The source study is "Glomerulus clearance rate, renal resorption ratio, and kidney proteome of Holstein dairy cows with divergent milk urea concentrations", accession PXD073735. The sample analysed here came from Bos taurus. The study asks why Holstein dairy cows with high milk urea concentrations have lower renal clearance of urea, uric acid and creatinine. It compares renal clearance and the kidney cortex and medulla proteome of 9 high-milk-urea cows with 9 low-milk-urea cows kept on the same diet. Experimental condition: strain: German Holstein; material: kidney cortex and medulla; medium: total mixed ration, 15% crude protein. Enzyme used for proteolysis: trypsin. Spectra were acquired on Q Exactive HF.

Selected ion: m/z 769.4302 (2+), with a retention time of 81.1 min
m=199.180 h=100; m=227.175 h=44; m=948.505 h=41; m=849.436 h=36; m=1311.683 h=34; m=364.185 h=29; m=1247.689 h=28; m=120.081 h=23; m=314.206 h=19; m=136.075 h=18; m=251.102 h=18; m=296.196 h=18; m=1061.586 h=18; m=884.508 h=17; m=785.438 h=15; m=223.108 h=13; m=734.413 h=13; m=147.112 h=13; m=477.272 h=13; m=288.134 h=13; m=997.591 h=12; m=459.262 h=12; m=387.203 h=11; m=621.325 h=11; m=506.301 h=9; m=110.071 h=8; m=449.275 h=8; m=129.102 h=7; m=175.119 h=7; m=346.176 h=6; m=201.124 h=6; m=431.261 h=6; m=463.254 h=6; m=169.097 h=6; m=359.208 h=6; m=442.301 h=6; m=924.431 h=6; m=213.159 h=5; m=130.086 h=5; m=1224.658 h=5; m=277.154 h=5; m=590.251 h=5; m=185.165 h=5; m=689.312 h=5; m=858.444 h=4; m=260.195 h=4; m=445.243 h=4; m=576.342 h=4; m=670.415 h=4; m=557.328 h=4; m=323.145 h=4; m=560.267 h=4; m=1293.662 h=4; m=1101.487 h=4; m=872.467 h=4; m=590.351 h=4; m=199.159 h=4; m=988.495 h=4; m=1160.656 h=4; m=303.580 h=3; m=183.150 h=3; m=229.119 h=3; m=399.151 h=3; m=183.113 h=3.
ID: IISYLVDLDM(+15.99)VLK, 99%
Modifications: oxidation on M10
Calculated mass: 1536.8473 Da
Precursor mass error: -1.0 ppm
Backbone bonds with an ion: 10 of 12
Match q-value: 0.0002
Species: Bos taurus
Precursor neutral mass: 1536.846 Da
Termini: one end was not made by the enzyme
Assigned peaks: 147.112: y1, 260.195: y2, 506.301: y4, 621.325: y5, 734.413: y6, 849.436: y7, 948.505: y8, 1061.586: y9, 1224.658: y10, 1311.683: y11, 227.175: b2, 314.206: b3, 477.272: b4, 590.351: b5, 129.102: y1-H2O, 130.086: y1-NH3, 442.301: y4-CH4SO, 557.328: y5-CH4SO, 670.415: y6-CH4SO, 785.438: y7-CH4SO, 884.508: y8-CH4SO, 997.591: y9-CH4SO, 1160.656: y10-CH4SO, 1247.689: y11-CH4SO, 1293.662: y11-H2O, 296.196: b3-H2O, 459.262: b4-H2O, 199.180: a2, 449.275: a4, 183.113: int(IS-H2O), 185.165: int(LV-CO), 201.124: int(IS), 213.159: int(LV), 223.108: int(SY-CO), 229.119: int(DL), 251.102: int(SY), 277.154: int(YL), 346.176: int(ISY-H2O), 364.185: int(ISY), 463.254: int(SYLV), 136.075: Imm-Y